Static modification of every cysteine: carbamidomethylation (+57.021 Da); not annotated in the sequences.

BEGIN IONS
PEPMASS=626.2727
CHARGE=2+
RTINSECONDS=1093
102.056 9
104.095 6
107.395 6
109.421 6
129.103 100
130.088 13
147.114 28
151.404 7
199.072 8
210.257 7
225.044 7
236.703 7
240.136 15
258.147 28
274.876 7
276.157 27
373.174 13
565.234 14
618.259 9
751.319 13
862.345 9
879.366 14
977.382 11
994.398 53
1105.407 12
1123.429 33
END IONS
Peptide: KEN[Deamidated]QWCEEK
Estimated confidence: firm
Theoretical neutral mass: 1250.5238 Da | Error: +5.7 ppm | Explained intensity: 82% | Bonds covered: 7 of 8 | From protein: S-phase kinase-associated protein 1 (SKP1, P63208) | Protein positions: 155-163 | Protein's organism: Homo sapiens | Stretches of unproven order: C6-E7
Fragment assignments:
- y1-18, 129.10
- y7, 994.40
- y8, 1123.43
- b2, 258.15
- y1, 147.11
- y2, 276.16
- b2-18, 240.14
- y6, 879.37
- y4, 565.23
- y5, 751.32
- b3, 373.17
- y1-17, 130.09
- y7-17, 977.38
- y6-17, 862.35
- E immonium, 102.06

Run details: The sample is from Homo sapiens. The sample: material: cell line. Digestion enzyme: trypsin. Acquired with HCD fragmentation.